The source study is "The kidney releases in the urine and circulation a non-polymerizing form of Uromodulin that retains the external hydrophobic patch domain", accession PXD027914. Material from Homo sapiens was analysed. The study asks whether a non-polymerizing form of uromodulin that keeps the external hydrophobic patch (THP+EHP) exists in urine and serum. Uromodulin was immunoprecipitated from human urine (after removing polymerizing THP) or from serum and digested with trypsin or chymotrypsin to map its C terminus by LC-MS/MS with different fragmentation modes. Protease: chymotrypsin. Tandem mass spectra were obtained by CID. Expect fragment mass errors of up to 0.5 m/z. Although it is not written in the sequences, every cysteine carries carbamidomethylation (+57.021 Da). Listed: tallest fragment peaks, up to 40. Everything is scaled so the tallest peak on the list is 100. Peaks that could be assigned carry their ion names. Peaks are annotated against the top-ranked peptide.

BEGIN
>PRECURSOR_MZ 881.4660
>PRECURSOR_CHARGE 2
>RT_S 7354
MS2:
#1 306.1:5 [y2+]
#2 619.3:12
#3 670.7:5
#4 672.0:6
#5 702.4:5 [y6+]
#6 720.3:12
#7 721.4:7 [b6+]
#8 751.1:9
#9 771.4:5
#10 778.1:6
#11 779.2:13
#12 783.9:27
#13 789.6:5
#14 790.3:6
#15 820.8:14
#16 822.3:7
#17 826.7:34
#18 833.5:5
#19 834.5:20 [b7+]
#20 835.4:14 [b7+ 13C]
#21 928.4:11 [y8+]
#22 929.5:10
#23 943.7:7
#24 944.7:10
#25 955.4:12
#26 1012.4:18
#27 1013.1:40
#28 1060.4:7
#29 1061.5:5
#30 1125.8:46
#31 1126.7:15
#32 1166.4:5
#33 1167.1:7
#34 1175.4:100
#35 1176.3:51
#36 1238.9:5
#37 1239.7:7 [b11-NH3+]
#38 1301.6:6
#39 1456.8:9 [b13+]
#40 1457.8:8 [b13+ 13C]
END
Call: CLVKGYLPEPVTVTW
Confidence: 0.90
Formula: C83H128N18O22S | Matched intensity: 15% | Backbone bonds with an ion: 4 of 14 | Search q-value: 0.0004 | Precursor neutral mass: 1760.917 Da